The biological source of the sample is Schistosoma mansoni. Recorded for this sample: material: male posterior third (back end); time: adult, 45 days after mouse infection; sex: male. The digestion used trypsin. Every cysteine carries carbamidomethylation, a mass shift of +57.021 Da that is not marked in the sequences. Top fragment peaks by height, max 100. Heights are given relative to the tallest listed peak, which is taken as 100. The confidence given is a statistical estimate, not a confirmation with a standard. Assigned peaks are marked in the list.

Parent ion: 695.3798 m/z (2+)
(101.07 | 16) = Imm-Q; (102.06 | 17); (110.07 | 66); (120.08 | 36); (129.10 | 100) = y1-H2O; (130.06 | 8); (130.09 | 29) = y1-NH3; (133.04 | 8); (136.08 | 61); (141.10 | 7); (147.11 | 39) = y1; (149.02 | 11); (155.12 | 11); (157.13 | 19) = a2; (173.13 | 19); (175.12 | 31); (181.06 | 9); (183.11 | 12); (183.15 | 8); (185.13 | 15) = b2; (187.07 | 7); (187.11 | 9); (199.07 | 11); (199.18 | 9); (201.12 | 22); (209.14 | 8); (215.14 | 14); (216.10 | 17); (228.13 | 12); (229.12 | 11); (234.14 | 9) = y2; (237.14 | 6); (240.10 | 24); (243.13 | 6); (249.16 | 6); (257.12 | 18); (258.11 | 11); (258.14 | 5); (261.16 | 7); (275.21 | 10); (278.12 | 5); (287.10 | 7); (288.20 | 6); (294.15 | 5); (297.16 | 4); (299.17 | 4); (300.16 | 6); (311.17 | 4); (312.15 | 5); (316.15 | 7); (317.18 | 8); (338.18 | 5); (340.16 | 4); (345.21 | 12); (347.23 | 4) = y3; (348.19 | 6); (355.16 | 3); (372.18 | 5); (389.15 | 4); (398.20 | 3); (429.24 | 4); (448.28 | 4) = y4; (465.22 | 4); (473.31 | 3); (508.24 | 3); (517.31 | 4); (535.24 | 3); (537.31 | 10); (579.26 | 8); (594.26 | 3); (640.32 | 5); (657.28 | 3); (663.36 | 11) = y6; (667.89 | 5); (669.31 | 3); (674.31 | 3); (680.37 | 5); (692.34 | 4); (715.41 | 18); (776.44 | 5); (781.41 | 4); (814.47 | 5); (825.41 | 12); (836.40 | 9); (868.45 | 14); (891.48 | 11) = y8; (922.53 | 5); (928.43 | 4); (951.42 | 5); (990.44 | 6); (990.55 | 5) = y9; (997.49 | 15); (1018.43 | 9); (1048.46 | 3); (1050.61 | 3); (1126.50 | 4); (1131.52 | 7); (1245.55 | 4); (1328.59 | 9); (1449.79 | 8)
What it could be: {"ALTNVDLSQTISK": 0.90}
Theoretical neutral mass: 1388.7511 Da
Precursor mass error: -4.4 ppm
Share of listed intensity explained: 24%
Bond coverage: 8 of 12
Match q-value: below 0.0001
Source protein: Putative flotillin-2 (A0A3Q0KEA0)
Organism: Schistosoma mansoni
Precursor neutral mass: 1388.745 Da
Order not fixed by the main ion series: A1-L2, T3-N4, D6-L7, S8-Q9